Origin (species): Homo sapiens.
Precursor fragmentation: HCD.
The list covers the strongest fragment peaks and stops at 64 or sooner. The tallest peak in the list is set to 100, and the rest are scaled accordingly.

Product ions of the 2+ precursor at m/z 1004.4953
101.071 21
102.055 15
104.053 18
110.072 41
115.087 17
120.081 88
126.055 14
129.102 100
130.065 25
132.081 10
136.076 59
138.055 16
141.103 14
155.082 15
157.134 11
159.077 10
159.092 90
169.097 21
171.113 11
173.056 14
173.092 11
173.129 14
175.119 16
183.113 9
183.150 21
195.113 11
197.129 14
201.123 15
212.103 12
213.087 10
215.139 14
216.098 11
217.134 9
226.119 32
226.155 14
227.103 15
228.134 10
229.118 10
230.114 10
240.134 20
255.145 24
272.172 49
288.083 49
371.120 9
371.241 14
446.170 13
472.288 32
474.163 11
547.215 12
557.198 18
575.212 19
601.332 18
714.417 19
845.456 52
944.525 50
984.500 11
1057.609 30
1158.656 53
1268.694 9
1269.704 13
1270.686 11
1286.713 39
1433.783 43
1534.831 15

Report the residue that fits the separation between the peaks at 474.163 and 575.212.
Observed 101.049, residue mass 101.048, matched to threonine (T).

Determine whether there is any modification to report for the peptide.
Yes, this peptide has deamidation on N1.

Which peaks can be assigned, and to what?
y1	175.119
y2	272.172
y3	371.241
y4	472.288
y5	601.332
y6	714.417
y7	845.456
y8	944.525
y9	1057.609
y10	1158.656
y11	1286.713
y12	1433.783
y13	1534.831
b2	173.056
b3	288.083
b4	474.163
b5	575.212
y2-NH3	255.145
y11-H2O	1268.694
b5-H2O	557.198
a4	446.170
a5	547.215
int(TV-CO)	173.129
int(TV-H2O)	183.113
int(VP)	197.129
int(TV)	201.123
int(QT-H2O)	212.103
int(TL)	215.139
int(QT)	230.114
imm(Q)	101.071
imm(E)	102.055
imm(M)	104.053
imm(F)	120.081
imm(W)	159.092
y11-H2O isotope	1269.704

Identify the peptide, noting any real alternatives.
  N[Deamidated]GDWTFQTLVMLETVPR | 0.99

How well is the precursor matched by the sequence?
Theoretical m/z 1004.4959; mass error -0.6 ppm.

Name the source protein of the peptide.
HLA class II histocompatibility antigen, DRB1 beta chain (HLA-DRB1, P01911), residues 179 to 195 (other genes whose proteins hold it: 3).